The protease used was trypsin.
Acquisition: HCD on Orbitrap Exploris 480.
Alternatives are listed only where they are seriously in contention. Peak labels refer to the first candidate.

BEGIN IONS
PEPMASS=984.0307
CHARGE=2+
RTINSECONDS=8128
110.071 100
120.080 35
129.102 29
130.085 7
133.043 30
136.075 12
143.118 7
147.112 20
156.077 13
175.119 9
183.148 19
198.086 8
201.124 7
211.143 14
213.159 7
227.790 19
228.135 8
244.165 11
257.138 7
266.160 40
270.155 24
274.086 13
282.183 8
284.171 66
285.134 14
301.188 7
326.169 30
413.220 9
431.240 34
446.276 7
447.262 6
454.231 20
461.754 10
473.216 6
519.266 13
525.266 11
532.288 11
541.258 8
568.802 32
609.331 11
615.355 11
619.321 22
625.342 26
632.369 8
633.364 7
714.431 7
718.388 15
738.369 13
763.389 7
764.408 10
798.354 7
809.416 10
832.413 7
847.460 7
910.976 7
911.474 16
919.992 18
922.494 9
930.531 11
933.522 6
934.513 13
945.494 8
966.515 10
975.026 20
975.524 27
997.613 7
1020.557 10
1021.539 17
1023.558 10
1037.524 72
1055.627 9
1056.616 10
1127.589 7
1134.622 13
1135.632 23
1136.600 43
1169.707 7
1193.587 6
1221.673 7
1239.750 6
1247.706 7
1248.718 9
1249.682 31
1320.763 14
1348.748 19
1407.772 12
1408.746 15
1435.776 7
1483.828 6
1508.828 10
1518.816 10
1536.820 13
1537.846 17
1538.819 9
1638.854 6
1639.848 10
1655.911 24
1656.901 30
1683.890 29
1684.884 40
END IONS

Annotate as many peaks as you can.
{"y1 +K": 147.112, "y2 +H": 284.171, "y3 +F": 431.240, "y4 +T": 532.288, "y5 +S": 619.321, "y6 +V": 718.388, "y8 +VI": 930.531, "y11^2 +ALD": 615.355, "b2 +[Acetyl]-AR": 270.155, "b5 +PLE": 609.331, "b6 +E": 738.369, "b7 +A": 809.416, "b8 +L": 922.494, "b8^2": 461.754, "b9 +D": 1037.524, "b9^2": 519.266, "b10 +V": 1136.600, "b10^2": 568.802, "b11 +I": 1249.682, "b11^2": 625.342, "b12 +V": 1348.748, "b13 +S": 1435.776, "b14 +T": 1536.820, "b15 +F": 1683.890, "b16^2 +H": 910.976, "y1-H2O": 129.102, "y1-NH3": 130.085, "y2-H2O": 266.160, "b14-H2O": 1518.816, "a14": 1508.828, "parent-H2O^2": 975.026, "parent-NH3^2": 975.524, "internal-PL-CO": 183.148, "internal-PL": 211.143, "internal-VI": 213.159, "internal-FH-CO": 257.138, "internal-FH": 285.134, "internal-STFH": 473.216, "H immonium": 110.071, "F immonium": 120.080, "b15+i": 1684.884}

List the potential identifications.
[Acetyl]-ARPLEEALDVIVSTFHK (prob. 99%)

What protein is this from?
Protein S100-A4 (S100a4, P07091), residues 2 to 18.

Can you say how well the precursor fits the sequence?
The computed m/z is 984.0335; the error is therefore -2.8 ppm.

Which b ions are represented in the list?
b2, b5, b6, b7, b8, b9, b10, b11, b12, b13, b14, b15 and b16.